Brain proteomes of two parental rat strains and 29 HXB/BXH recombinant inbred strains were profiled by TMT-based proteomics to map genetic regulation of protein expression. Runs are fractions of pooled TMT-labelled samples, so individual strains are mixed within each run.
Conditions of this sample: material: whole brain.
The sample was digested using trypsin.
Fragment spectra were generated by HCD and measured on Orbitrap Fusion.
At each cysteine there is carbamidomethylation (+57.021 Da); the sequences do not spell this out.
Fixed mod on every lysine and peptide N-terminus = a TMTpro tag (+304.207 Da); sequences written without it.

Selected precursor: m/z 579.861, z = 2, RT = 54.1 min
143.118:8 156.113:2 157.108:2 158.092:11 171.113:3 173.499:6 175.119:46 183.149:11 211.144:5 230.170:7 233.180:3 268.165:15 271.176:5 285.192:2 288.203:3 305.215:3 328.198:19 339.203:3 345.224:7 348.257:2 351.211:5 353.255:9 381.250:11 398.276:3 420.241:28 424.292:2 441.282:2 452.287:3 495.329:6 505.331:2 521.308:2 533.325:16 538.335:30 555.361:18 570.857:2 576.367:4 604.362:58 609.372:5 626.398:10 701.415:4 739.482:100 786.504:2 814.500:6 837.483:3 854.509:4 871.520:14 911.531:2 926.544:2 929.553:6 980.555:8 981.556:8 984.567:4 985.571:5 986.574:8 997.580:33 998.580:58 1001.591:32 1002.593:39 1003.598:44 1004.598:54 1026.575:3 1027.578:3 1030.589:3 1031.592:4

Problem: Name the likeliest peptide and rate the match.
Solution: DLAPIGIR - confident

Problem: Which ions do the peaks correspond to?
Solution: y1 = 175.119, y2 = 288.203, y3 = 345.224, y5 = 555.361, y6 = 626.398, y7 = 739.482, b1 = 420.241, b2 = 533.325, b3 = 604.362, b4 = 701.415, b5 = 814.500, b6 = 871.520, y1-H2O = 157.108, y1-NH3 = 158.092, y2-NH3 = 271.176, y3-NH3 = 328.198, y4-NH3 = 441.282, y5-NH3 = 538.335, y6-NH3 = 609.372, a2 = 505.331, a3 = 576.367, a5 = 786.504, parent-H2O^2 = 570.857, int IG-CO = 143.118, int IG = 171.113, int PI-CO = 183.149, int PI = 211.144, int PIG = 268.165, int APIG = 339.203, int PIGI = 381.250, intact tag = 305.215

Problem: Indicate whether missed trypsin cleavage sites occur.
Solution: Zero.